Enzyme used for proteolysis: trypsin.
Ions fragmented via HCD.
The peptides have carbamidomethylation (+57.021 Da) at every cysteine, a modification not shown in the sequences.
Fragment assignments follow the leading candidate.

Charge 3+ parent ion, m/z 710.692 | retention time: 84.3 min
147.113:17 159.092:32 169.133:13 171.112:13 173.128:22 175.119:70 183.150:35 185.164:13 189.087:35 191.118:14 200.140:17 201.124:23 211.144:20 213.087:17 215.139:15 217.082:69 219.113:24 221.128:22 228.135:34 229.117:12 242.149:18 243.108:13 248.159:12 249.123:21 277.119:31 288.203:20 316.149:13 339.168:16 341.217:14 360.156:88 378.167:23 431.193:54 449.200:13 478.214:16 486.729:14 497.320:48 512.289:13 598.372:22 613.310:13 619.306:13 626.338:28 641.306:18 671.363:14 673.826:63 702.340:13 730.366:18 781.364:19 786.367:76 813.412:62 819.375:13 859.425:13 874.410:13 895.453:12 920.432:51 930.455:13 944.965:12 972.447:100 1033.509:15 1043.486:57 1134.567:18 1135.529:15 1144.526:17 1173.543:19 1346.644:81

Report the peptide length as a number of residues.
Its length is 18 residues.

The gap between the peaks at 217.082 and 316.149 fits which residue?
gap=99.067; residue=valine (V); residue mass=99.068

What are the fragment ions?
y1	175.119
a2	189.087
b2	217.082
b3	316.149
int. NLL	341.217
y11++	673.826
y12++	730.366
y7	920.432
y8	1033.509
y9	1134.567
y11	1346.644

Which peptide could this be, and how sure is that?
SEVQNLLPDTITEEEKER (very strong, 99%)

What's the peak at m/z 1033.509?
The m/z 1033.509 peak is y8, meaning the last 8 residues (ITEEEKER), charge 1+.